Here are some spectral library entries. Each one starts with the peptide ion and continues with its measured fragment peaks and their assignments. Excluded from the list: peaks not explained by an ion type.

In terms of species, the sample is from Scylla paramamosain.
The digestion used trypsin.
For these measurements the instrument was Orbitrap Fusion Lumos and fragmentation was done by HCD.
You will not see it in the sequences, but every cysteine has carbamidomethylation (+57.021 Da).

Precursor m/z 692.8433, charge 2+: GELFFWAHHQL
110.071/999 [H immonium] 120.081/780 [F immonium] 159.076/220 [a2] 159.092/221 [W immonium] 187.071/564 [b2]
233.165/170 [int. LF-CO] 242.150/151 [y2-H2O] 243.134/135 [y2-NH3] 261.160/85 [int. LF] 266.125/257 [int. HQ]
275.125/246 [int. HH] 300.156/264 [b3] 346.162/86 [int. AHH] 395.183/131 [int. WAH] 397.220/389 [y3]
534.278/136 [y4] 542.251/99 [int. FWAH] 605.313/89 [y5] 791.394/102 [y6] 938.464/92 [y7]
Chance of being right: 0.99